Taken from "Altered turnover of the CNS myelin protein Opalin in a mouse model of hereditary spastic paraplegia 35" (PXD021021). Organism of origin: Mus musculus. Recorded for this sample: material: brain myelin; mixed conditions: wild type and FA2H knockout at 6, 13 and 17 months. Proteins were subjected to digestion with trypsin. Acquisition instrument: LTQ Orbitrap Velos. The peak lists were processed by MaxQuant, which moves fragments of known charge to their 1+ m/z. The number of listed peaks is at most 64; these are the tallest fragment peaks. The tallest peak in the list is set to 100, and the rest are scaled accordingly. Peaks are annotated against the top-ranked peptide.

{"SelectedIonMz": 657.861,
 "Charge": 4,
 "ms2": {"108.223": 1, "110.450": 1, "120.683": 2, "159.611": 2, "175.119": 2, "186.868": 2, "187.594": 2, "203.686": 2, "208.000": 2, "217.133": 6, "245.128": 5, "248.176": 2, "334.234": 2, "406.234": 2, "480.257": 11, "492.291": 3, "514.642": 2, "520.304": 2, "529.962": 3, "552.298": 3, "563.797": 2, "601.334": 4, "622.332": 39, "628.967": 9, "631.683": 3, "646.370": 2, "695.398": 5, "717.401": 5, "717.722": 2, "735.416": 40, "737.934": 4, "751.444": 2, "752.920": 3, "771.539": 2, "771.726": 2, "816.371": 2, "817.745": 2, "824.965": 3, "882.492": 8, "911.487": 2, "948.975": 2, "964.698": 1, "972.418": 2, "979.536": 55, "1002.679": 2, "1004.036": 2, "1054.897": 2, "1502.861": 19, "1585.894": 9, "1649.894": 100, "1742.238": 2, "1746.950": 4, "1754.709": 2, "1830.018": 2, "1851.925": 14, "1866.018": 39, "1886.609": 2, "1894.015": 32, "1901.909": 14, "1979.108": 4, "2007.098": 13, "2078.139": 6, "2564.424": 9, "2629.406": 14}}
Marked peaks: 175.119 [y1], 480.257 [y4], 622.332 [y6], 735.416 [y7], 882.492 [y8], 979.536 [y9], 695.398 [b8^2], 1502.861 [b9], 1649.894 [b10], 1746.950 [b11], 1894.015 [b12], 2007.098 [b13], 2078.139 [b14], 717.401 [y7-H2O], 1585.894 [b10-CH4SO], 1830.018 [b12-CH4SO], 1866.018 [a12], 1979.108 [a13], 217.133 [int PF-CO], 245.128 [int PF]
Sequence: (tmt)-RVDK(tmt)EESSLM(ox)PFLAAGFTR
Probability correct: 99%
Chemical formula: C111[13C]8H192N28[15N]2O34S | Intensity explained: 74% | Backbone bonds with an ion: 9 of 18 | From protein: High affinity cAMP-specific and IBMX-insensitive 3',5'-cyclic phosphodiesterase 8A (Pde8a, O88502) | Residues the ladder does not order: R1-S8, G16-T18